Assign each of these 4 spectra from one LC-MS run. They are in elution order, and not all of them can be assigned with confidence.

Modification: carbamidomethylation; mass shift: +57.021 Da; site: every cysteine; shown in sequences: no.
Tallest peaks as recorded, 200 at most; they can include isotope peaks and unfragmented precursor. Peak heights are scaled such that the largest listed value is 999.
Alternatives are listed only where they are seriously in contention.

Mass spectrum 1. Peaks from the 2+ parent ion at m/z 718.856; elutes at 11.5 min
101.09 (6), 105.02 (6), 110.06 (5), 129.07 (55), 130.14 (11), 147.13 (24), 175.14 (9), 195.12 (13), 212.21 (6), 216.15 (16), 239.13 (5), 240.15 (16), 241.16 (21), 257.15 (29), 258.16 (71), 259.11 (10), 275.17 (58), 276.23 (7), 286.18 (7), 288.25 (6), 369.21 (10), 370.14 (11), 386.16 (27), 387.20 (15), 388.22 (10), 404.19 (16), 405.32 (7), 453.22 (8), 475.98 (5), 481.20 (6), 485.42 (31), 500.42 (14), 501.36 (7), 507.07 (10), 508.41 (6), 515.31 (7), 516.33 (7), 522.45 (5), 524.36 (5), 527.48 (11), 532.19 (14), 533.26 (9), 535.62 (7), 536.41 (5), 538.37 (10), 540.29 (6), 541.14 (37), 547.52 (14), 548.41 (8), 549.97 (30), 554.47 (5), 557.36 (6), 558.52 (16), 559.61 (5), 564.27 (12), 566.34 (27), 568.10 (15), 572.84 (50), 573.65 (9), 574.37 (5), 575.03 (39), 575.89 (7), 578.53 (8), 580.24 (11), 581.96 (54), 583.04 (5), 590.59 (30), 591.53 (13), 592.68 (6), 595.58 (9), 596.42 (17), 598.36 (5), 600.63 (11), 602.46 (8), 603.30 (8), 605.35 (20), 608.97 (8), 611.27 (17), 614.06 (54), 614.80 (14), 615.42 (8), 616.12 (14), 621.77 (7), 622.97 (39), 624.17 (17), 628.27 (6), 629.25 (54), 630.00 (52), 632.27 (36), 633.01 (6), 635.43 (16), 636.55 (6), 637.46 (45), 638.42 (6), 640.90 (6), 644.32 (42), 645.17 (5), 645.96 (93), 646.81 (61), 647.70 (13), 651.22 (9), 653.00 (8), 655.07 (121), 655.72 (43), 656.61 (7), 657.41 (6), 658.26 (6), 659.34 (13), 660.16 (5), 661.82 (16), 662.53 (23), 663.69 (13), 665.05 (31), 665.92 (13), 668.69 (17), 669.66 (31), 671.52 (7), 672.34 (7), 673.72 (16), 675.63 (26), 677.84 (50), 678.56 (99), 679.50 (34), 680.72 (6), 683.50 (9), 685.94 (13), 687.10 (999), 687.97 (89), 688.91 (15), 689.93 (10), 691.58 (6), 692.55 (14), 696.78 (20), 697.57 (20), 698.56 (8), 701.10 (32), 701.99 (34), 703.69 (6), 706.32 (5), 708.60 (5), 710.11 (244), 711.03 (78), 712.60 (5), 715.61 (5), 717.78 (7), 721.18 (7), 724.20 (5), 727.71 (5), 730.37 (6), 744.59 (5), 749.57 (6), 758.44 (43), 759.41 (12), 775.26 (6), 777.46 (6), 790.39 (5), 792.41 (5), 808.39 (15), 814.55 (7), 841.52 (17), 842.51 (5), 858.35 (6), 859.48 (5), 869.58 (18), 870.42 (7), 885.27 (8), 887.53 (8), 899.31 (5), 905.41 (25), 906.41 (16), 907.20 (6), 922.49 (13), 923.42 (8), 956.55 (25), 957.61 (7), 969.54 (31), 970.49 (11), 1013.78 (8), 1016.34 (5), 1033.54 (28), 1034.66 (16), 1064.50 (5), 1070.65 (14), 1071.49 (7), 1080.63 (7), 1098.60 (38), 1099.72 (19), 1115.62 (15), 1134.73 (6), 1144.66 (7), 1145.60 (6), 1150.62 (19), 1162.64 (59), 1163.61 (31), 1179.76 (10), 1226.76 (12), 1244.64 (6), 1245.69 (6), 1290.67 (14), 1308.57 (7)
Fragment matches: 147.13: y(1)+ +K | 275.17: y(2)+ +Q | 629.25: b(5)+ | 758.44: b(6)+ +E | 905.41: b(7)+ +M[Oxidation] | 645.96: b(10)++ +KEQ | 129.07: y(1)-H2O+ | 257.15: y(2)-H2O+ | 386.16: y(3)-H2O+ | 241.16: b(2)-NH3+ | 710.11: parent-H2O++ | 759.41: b(6)+ M+1 | 906.41: b(7)+ M+1
Best hit: TRELEEM[Oxidation]KEQK (confident)
Intensity explained: 15%
Protein's organism: Toxoplasma gondii
Measured neutral mass: 1435.697 Da

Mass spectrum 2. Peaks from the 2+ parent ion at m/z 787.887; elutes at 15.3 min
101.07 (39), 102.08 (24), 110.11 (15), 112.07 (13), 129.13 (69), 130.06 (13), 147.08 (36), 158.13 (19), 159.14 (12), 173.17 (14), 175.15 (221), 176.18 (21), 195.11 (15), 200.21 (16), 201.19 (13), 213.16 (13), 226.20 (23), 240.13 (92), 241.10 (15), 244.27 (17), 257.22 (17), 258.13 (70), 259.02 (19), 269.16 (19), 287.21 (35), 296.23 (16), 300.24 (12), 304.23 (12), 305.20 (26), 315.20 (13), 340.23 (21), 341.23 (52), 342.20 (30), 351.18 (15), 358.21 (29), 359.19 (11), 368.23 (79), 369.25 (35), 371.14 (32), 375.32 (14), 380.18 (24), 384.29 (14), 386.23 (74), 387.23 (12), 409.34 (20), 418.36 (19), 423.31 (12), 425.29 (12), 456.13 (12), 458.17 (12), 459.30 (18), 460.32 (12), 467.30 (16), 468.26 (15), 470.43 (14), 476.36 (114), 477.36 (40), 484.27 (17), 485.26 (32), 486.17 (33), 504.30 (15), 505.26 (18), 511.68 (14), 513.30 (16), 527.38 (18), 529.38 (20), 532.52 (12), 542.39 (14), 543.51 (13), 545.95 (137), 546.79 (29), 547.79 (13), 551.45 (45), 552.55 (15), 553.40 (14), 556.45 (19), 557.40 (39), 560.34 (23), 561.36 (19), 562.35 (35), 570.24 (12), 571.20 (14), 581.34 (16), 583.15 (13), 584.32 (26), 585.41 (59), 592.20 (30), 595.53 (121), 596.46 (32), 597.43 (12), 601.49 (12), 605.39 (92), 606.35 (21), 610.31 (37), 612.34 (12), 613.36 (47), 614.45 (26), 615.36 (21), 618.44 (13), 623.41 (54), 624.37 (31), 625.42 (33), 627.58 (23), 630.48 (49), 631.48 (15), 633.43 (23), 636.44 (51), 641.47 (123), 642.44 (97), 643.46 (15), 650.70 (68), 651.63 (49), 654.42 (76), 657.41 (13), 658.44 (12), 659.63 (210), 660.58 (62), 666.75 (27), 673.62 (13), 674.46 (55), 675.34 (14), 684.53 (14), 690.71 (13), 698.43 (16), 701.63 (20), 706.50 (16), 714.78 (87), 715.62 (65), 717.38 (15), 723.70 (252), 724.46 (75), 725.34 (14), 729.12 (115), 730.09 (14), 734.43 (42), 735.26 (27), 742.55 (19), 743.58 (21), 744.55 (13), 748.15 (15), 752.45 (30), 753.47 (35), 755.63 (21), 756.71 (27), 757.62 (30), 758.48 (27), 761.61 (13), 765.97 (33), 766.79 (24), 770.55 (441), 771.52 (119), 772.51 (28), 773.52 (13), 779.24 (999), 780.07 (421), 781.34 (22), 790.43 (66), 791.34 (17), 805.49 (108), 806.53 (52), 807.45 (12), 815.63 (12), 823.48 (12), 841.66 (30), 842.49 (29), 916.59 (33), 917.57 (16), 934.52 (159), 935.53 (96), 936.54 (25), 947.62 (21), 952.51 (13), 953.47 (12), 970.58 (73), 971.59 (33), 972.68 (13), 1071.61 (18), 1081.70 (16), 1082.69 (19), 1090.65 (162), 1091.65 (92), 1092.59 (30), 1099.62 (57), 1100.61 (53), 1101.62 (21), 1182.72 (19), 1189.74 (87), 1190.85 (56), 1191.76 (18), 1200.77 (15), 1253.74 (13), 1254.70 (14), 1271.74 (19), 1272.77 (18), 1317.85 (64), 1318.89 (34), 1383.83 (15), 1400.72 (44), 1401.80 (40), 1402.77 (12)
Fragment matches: -
Best hit: no confident match
Measured neutral mass: 1573.759 Da

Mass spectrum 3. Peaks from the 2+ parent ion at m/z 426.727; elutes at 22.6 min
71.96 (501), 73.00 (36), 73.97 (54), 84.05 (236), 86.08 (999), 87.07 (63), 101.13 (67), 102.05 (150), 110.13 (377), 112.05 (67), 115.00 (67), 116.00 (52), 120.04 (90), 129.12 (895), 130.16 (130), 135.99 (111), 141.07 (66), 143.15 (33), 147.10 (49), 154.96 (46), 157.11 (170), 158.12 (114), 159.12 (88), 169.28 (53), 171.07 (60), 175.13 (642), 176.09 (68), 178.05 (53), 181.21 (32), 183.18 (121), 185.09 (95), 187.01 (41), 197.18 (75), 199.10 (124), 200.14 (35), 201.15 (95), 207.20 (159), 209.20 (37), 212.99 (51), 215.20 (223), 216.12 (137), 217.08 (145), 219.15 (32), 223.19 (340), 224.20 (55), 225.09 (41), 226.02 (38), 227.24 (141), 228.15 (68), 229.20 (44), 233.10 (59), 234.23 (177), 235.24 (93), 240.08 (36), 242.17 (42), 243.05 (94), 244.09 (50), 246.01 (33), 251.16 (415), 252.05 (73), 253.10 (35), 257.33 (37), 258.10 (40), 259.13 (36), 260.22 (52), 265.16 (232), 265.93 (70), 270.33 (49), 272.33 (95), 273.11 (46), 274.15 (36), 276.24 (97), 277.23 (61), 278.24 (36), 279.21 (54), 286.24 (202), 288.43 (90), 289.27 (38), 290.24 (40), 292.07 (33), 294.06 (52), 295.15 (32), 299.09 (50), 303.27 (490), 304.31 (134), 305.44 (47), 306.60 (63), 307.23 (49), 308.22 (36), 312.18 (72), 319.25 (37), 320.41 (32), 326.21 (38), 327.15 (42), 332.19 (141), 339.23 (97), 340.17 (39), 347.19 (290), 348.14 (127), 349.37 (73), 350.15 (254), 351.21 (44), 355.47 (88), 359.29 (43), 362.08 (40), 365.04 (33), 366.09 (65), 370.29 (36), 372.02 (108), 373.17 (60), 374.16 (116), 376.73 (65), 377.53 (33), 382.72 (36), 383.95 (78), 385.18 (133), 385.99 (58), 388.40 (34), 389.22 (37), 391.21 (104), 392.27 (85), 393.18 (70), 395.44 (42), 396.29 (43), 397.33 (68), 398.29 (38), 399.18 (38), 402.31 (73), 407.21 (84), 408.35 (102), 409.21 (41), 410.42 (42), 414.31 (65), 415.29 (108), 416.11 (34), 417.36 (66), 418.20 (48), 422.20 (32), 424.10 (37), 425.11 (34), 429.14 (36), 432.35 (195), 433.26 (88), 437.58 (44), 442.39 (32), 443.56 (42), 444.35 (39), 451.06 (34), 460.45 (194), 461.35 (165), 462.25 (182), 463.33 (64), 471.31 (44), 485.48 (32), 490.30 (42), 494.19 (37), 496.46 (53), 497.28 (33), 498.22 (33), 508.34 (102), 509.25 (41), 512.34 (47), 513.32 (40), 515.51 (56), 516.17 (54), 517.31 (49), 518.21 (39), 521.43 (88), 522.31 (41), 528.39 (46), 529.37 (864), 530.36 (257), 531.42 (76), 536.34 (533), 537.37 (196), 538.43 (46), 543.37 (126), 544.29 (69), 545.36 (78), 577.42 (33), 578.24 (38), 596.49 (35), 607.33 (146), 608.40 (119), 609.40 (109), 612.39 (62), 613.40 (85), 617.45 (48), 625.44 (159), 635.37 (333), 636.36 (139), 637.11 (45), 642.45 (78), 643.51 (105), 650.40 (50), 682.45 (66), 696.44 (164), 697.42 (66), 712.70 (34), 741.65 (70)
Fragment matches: -
Best hit: unassigned
Measured neutral mass: 851.439 Da

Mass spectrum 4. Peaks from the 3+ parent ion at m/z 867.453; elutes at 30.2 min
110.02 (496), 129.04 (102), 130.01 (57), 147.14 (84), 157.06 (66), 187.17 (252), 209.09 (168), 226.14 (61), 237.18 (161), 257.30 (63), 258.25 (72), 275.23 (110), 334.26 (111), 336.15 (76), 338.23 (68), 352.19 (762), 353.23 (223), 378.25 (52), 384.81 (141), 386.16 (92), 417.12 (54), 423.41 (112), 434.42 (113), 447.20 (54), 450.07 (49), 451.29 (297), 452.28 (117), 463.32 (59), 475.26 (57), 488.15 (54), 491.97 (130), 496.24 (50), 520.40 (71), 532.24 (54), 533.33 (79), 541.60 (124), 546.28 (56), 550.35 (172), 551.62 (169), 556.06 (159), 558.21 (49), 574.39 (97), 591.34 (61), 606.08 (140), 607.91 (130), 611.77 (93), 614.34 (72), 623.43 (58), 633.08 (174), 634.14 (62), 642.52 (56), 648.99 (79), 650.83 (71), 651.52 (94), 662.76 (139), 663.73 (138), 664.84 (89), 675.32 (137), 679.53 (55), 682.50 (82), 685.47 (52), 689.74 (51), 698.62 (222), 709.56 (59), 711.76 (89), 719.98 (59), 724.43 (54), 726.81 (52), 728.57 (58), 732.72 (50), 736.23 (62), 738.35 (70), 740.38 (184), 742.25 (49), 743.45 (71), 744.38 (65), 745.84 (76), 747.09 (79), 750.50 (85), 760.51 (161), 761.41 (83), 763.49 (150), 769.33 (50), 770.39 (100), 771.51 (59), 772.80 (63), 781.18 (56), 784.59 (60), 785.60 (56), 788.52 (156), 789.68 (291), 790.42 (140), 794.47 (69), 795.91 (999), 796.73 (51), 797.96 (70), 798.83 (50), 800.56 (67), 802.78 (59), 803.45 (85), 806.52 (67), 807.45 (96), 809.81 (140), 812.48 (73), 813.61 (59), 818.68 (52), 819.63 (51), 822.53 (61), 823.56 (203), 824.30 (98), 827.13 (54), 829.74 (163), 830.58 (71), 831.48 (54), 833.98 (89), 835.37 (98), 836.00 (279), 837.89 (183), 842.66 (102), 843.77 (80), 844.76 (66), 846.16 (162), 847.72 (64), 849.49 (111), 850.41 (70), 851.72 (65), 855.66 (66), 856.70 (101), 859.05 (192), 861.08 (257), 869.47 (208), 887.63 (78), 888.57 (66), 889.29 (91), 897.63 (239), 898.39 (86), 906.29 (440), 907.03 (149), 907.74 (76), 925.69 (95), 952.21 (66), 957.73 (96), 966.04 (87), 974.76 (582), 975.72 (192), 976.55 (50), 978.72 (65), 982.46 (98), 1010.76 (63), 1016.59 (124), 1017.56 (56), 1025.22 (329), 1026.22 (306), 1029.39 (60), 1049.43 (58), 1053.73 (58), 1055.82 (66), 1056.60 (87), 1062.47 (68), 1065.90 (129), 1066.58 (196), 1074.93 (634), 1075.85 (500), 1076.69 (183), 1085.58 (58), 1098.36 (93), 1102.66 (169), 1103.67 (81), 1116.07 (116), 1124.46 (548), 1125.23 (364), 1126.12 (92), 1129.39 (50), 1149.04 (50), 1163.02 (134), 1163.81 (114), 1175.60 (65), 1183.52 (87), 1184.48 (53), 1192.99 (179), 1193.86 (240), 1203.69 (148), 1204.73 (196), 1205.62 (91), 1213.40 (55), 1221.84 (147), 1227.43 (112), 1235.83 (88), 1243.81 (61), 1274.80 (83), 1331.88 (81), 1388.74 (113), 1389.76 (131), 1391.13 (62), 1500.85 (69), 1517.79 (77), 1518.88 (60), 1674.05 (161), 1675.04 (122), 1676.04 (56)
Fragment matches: -
Best hit: unknown
Measured neutral mass: 2599.337 Da

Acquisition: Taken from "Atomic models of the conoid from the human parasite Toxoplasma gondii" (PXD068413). The sample was obtained from Toxoplasma gondii. Cryo-EM structures of the Toxoplasma gondii conoid complexes were determined and conoid proteins identified. Proteomics of isolated conoid preparations (gel-separated, pooled sections) supported protein identification; a single run is deposited. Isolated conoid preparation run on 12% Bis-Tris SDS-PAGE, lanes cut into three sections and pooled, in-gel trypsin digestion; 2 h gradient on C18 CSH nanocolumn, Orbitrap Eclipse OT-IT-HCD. Peptides were produced with trypsin as the protease. Instrument | Orbitrap Eclipse. Fragment masses are of low resolution, good to about 0.5 m/z.